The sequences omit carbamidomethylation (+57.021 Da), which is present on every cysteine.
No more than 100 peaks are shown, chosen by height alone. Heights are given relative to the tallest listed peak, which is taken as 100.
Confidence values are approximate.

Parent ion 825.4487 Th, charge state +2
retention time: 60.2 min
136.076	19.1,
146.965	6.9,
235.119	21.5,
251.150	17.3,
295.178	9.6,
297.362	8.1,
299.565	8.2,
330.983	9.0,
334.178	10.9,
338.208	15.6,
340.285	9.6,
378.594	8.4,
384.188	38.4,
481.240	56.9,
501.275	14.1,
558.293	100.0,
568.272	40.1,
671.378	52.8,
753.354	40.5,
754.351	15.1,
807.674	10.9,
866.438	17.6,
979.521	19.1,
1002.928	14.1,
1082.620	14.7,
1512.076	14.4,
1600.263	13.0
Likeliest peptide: [Gln->pyro-Glu]-QIIYGLLLNASPHLD (confident)
Molecular formula: C77H120N18O22 | Precursor mass error: +0.2 ppm | Protein's organism: Homo sapiens | Stretches of unproven order: Q1-I3, N9-A10, H13-D15
Explained peaks: 136.08: imm. Y | 235.12: int(PH) | 251.15: int(HL) | 334.18: int(IYG) | 338.21: b3 | 384.19: y3 | 481.24: y4 | 501.28: b4 | 558.29: b5 | 568.27: y5 | 671.38: b6 | 753.35: y7 | 754.35: y7 isotope | 866.44: y8 | 979.52: y9 | 1082.62: b10

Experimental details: organism=Homo sapiens. Fragmentation used: HCD.